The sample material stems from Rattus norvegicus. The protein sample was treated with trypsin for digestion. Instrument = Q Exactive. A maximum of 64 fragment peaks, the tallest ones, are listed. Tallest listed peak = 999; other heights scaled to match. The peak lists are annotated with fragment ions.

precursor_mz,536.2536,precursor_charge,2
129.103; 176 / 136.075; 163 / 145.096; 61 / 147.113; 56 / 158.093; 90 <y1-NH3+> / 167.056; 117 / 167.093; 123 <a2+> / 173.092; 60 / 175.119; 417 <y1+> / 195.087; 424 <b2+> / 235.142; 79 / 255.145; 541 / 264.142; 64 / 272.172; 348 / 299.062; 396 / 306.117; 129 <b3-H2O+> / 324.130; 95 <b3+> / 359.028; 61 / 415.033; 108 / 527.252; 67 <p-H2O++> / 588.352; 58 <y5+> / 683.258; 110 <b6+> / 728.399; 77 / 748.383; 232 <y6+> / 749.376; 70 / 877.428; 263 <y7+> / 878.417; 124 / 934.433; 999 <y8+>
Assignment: HGEC[+57.0215]AQTIR
Confidence: 99%
Competing matches: nothing close
PTMs: carbamidomethylation on C4
Monoisotopic mass: 1070.4927 Da
Explained intensity: 55%
Backbone bonds with an ion: 6 of 8
Protein: Phospholipase A-2-activating protein (Plaa, P54319)
Neutral mass: 1070.493 Da
Order taken from the database: A5-Q6, T7-I8